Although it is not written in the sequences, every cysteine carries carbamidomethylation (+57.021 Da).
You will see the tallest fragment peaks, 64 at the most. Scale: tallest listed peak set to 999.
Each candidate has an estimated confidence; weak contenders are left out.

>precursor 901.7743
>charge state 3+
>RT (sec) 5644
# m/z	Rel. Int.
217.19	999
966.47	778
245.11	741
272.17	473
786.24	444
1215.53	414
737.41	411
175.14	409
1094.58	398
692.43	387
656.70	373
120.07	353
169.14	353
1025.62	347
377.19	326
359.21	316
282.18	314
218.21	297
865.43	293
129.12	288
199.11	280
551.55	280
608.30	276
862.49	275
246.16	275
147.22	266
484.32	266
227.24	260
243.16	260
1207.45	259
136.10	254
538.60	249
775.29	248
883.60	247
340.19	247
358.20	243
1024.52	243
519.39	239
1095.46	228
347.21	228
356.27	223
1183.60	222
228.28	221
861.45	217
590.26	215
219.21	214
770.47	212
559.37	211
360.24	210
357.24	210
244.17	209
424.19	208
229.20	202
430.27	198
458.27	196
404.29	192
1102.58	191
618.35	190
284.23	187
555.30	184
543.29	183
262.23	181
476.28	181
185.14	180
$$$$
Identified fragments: y1 (175.14), y3 (377.19), y4 (476.28), y5 (590.26), y6 (737.41), y7 (865.43), y8 (966.47), y9 (1094.58), b8 (1102.58), b9 (1215.53), b9(2+) (608.30), b11(2+) (692.43), y2-H2O (272.17), y3-H2O (359.21), y4-H2O (458.27), imm(F) (120.07), imm(Y) (136.10), y9 13C (1095.46)
Suggested sequence: M(ox)YDYLRDELPALIQTQFNVSDR (0.99)
Mods: oxidation on M1 | Theoretical neutral mass: 2702.3010 Da | Precursor neutral mass: 2702.301 Da | Order not fixed by the main ion series: M1-E8, P10-A11, S20-D21

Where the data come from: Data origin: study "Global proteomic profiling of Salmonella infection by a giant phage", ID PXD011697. Derived from Salmonella phage SPN3US. The sample: material: cells; medium: M9CA medium with glucose. The sample was digested using trypsin. Mass spectrometer: Orbitrap Fusion Lumos. Fragment tolerance: 0.5 m/z.